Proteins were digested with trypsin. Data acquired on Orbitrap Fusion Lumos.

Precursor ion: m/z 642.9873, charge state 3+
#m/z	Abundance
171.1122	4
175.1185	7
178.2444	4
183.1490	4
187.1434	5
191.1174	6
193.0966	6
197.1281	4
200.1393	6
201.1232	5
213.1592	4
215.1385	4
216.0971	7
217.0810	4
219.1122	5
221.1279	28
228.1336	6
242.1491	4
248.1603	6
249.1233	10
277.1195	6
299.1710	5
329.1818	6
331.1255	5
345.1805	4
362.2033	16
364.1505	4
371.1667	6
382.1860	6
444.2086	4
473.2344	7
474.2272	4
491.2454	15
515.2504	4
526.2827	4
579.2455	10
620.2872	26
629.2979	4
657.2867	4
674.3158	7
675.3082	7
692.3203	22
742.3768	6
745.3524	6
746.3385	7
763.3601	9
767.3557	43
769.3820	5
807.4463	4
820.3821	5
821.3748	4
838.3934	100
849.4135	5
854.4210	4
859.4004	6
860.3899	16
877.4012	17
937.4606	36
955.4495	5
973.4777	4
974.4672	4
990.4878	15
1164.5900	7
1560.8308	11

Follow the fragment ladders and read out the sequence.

Precursor record: m/z 642.9873 | charge 3+ | neutral mass 1925.940 Da.

y ions, from the C-terminus, starting at water plus a proton (19.018):
y2 248.1603: +229.1425 = tentatively K + T, order unknown
y3 362.2033: +114.0430 = N
y4 491.2454: +129.0421 = E
y5 620.2872: +129.0418 = E
y6 767.3557: +147.0685 = F
y7 838.3934: +71.0377 = A
y8 937.4606: +99.0672 = V
y10 1164.5900: +227.1294 = tentatively A + R, or L/I + N, or Q + V, order unknown
From the last y ion to the intact peptide (MH+): 762.36 = unidentified residues

b series, reading in from the N-terminus, initial value a proton (1.007):
b2 249.1233: +248.1160 = tentatively F + T, order unknown
b3 364.1505: +115.0272 = D
b5 579.2455: +215.0950 = tentatively N + T, or Q + S, order unknown
b6 692.3203: +113.0748 = L/I
b7 763.3601: +71.0398 = A
b8 877.4012: +114.0411 = N
b9 990.4878: +113.0866 = L/I

Reading, N- to C-terminus: [gap 248.1160]D[gap 215.0950]LANLVAFEEN[gap 229.1425] (unresolved stretches are given as masses). L = Leu or Ile.

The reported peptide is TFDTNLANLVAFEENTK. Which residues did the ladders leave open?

Gap 248.1160 -> TF (248.116)
Gap 215.0950 -> TN (215.091)
Gap 229.1425 -> TK (229.143)
Calculated mass 1925.937 Da; observed 1925.940 Da.

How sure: 0.99
Peaks accounted for:
- internal-VA, 171.1122
- internal-AF-CO, 191.1174
- internal-NL-CO, 200.1393
- internal-LV, 213.1592
- internal-TN, 216.0971
- internal-DT, 217.0810
- internal-AF, 219.1122
- a2, 221.1279
- internal-NL, 228.1336
- y2, 248.1603
- b2, 249.1233
- internal-FE, 277.1195
- internal-NLA, 299.1710
- internal-TNL, 329.1818
- internal-DTN, 331.1255
- y3-NH3, 345.1805
- y3, 362.2033
- b3, 364.1505
- internal-DTNL, 444.2086
- y4-H2O, 473.2344
- y4, 491.2454
- b5, 579.2455
- y5, 620.2872
- b6-H2O, 674.3158
- b6, 692.3203
- b7-H2O, 745.3524
- b7-NH3, 746.3385
- b7, 763.3601
- y6, 767.3557
- y7-H2O, 820.3821
- y7, 838.3934
- a8, 849.4135
- b8-H2O, 859.4004
- b8, 877.4012
- y8, 937.4606
- b9, 990.4878
- y10, 1164.5900